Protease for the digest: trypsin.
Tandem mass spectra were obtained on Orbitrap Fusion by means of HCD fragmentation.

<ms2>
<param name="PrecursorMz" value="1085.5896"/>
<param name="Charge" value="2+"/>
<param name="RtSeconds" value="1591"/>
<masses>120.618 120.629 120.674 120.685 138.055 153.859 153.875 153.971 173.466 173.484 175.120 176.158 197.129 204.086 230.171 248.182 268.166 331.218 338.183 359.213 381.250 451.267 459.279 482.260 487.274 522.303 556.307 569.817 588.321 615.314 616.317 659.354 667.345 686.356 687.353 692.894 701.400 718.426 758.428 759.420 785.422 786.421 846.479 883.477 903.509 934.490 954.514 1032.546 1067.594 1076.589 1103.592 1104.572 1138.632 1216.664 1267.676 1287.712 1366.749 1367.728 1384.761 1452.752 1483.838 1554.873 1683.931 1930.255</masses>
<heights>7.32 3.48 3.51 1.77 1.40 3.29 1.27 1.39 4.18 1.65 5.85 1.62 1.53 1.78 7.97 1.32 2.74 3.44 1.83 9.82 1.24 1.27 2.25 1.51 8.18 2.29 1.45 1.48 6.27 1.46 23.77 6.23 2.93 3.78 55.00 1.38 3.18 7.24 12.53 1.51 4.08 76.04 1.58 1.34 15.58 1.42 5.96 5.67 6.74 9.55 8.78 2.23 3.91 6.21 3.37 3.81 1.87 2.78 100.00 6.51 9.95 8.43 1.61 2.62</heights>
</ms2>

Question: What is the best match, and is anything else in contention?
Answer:
- [+229.1629]-EQEAVPALAEGQPVALYR [99%]

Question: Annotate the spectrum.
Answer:
m/z 175.120: y1
m/z 197.129: internal-VP
m/z 230.171: whole tag
m/z 268.166: internal-AVP
m/z 331.218: a1
m/z 338.183: y2
m/z 359.213: b1
m/z 381.250: internal-VPAL
m/z 451.267: y3
m/z 459.279: a2
m/z 482.260: internal-PALAE
m/z 487.274: b2
m/z 522.303: y4
m/z 588.321: a3
m/z 616.317: b3
m/z 659.354: a4
m/z 687.353: b4
m/z 692.894: y13++
m/z 701.400: y6-NH3
m/z 718.426: y6
m/z 758.428: a5
m/z 786.421: b5
m/z 846.479: y7
m/z 883.477: b6
m/z 903.509: y8
m/z 954.514: b7
m/z 1032.546: y9
m/z 1067.594: b8
m/z 1076.589: precursor-H2O++
m/z 1103.592: y10
m/z 1138.632: b9
m/z 1216.664: y11
m/z 1267.676: b10
m/z 1287.712: y12
m/z 1366.749: y13-H2O
m/z 1367.728: y13-NH3
m/z 1384.761: y13
m/z 1452.752: b12
m/z 1483.838: y14
m/z 1554.873: y15
m/z 1683.931: y16

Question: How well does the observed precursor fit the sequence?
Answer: Expected m/z 1085.5889; deviation +0.6 ppm.

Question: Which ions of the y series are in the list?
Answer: y1, y2, y3, y4, y6, y7, y8, y9, y10, y11, y12, y13, y14, y15 and y16.

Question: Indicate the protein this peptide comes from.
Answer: Vta1/callose synthase N-terminal domain-containing protein (CHLRE_03g145227v5, A0A2K3DVA8), residues 355 to 372.

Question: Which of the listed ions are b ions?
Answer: b1, b2, b3, b4, b5, b6, b7, b8, b9, b10 and b12.